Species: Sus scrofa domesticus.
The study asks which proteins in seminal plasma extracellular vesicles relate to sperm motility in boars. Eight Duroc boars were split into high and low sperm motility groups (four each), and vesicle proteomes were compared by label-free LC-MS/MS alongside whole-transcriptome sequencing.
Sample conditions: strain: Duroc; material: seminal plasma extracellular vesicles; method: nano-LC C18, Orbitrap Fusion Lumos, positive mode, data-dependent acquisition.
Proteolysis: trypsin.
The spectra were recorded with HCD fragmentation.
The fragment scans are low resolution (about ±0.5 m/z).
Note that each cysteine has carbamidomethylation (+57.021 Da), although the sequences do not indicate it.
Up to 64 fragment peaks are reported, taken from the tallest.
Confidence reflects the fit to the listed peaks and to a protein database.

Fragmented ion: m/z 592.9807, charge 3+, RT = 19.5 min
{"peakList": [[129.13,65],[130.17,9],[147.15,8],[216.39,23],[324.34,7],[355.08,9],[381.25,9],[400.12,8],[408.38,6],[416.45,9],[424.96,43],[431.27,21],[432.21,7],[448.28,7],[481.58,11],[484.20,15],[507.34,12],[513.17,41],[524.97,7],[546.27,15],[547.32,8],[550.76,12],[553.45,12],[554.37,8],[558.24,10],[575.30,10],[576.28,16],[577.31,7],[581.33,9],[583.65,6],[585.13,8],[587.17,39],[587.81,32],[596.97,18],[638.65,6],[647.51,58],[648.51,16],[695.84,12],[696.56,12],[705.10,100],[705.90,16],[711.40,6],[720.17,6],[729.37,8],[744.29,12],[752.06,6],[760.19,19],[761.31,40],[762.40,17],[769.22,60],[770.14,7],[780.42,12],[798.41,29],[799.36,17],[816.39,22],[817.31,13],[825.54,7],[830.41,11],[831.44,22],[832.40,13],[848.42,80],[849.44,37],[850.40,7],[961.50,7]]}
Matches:
1. [Formyl]-VIKDTSGSISNTDRQK	moderate
Precursor neutral mass: 1775.920 Da
Ions assigned: y13++ at 705.10; y7 at 848.42; y1-H2O at 129.13; y14++ at 769.22; y12++ at 647.51; y7++ at 424.96; y14+++ at 513.17; y6 at 761.31; parent-H2O+++ at 587.17; y7 isotope at 849.44; b8-H2O at 798.41; b8 at 816.39; y3 at 431.27; y11++ at 596.97; b8-H2O isotope at 799.36; y6 isotope at 762.40; y4 at 546.27; b4 at 484.20; b8 isotope at 817.31; y10++ at 553.45; y13-H2O++ at 695.84; y15+++ at 550.76; y7-H2O at 830.41; y8++ at 481.58; y6++ at 381.25; y1 at 147.15; b7 at 729.37; y9++ at 524.97; y5++ at 324.34; y3 isotope at 432.21; y8 at 961.50; y15++ at 825.54; b14++ at 752.06; b7-H2O at 711.40